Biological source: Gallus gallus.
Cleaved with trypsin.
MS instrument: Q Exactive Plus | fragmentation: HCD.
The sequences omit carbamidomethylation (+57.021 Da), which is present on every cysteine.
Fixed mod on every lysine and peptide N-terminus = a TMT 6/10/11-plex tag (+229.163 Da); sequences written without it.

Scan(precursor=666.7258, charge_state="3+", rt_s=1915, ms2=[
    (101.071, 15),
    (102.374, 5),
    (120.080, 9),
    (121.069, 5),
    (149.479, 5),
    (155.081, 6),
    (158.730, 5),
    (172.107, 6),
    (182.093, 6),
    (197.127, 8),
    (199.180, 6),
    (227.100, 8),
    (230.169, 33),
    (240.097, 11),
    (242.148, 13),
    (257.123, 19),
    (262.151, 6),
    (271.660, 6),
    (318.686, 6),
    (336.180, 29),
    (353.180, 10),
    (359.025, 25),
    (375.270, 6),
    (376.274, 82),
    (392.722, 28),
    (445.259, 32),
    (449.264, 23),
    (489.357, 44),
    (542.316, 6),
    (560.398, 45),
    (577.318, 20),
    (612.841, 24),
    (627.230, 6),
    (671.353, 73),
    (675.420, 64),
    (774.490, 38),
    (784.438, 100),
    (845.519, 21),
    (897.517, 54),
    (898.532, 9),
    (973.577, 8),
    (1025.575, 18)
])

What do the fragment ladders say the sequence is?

The precursor's neutral mass is 1997.156 Da, given m/z 666.7258 and charge 3+.

y ladder from the C-terminus, baseline water + proton = 19.018:
y1 376.274: +357.256 = K(+229.16)
y2 489.357: +113.083 = L/I
y3 560.398: +71.041 = A
y4 675.420: +115.022 = D
y5 774.490: +99.070 = V
y6 845.519: +71.029 = A
y7 973.577: +128.058 = Q
What is left from the last y ion to MH+: 1024.59 = an unread stretch

Series: b; read from: N-terminus; start: a proton (1.007):
b2 445.259: +444.252 = possibly N + T, or Q + S, after taking off the terminal +229.16
b3 542.316: +97.057 = P
b4 671.353: +129.037 = E
b5 784.438: +113.085 = L/I
b6 897.517: +113.079 = L/I
b7 1025.575: +128.058 = Q

Partial sequence: {444.252}PELLQQAVDALK. Each L may be isoleucine.

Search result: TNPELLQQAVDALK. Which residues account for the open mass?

444.252 Da is (tmt)-TN, whose residues add up to 444.254.
Whole peptide: calculated 1997.156 Da, measured 1997.156.

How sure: almost certain, 99%
Peak identities:
101.071 immonium Q
227.100 PE internal
230.169 intact tag
242.148 LQ internal
257.123 QQ internal
376.274 y1
445.259 b2
489.357 y2
542.316 b3
560.398 y3
671.353 b4
675.420 y4
774.490 y5
784.438 b5
845.519 y6
897.517 b6
973.577 y7
1025.575 b7